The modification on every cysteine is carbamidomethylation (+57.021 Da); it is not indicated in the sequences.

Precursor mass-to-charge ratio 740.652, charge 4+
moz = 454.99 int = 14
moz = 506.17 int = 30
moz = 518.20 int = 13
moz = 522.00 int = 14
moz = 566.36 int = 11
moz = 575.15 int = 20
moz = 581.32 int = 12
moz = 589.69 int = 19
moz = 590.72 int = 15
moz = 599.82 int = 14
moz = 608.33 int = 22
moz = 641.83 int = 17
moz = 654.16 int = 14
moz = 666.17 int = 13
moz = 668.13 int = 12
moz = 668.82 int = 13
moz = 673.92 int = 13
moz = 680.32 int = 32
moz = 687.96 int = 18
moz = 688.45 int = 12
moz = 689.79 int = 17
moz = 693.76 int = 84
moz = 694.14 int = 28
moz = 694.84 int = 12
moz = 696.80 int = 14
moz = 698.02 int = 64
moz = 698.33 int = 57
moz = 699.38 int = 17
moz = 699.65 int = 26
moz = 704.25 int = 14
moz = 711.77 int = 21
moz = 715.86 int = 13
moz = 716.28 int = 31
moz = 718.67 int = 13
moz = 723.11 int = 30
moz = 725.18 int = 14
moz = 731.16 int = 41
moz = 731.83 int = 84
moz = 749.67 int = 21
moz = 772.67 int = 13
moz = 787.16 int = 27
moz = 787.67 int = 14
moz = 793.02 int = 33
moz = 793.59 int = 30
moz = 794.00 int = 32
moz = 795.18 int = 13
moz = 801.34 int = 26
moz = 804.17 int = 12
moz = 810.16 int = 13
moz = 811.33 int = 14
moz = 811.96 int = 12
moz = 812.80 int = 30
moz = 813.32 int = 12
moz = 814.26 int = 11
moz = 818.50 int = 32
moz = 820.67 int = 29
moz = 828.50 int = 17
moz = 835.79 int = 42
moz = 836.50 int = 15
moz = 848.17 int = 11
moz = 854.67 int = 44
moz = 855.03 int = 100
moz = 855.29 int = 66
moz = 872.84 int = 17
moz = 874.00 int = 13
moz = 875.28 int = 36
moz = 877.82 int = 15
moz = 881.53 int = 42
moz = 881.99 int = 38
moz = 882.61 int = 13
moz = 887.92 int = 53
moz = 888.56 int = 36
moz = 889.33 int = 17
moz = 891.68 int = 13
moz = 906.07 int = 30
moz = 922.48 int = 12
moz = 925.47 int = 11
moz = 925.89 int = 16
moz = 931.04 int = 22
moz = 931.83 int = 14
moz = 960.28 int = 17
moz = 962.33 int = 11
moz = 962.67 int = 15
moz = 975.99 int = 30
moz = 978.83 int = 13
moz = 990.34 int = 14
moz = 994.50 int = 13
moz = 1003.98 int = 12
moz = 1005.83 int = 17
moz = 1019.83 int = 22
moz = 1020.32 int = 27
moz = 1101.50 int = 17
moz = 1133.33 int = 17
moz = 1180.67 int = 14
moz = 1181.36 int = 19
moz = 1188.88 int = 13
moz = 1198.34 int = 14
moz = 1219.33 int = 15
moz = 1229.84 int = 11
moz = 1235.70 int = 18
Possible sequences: {"VAQVGKPLELYHYPADRFVAGFIGSPK": "99%"}
Modified residues: none
Formula: C140H211N35O36
Explained intensity: 23%
Cleavages seen: 11 of 26
From protein: Maltose/maltodextrin import ATP-binding protein MalK (malK, P68188)
Position in protein: 212-238
Observed mass: 2958.579 Da
Marked peaks:
mz,ion
454.99,b5
599.82,b11^2
680.32,b7
723.11,y19^3
731.83,y14^2
812.80,y15^2
835.79,y22^3
855.03,y23^3
875.28,y9
881.53,y16^2
887.92,y24^3
906.07,b25^3
922.48,b9

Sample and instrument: Sample organism: Escherichia coli. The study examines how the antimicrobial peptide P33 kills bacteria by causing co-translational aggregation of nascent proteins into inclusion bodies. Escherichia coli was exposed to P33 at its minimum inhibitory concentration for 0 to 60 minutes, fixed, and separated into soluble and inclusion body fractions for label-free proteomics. Sample conditions: material: cells. Digested with trypsin. Note that the instrument was LTQ Orbitrap Elite. Low-resolution MS/MS; allow 0.5 m/z on fragment masses.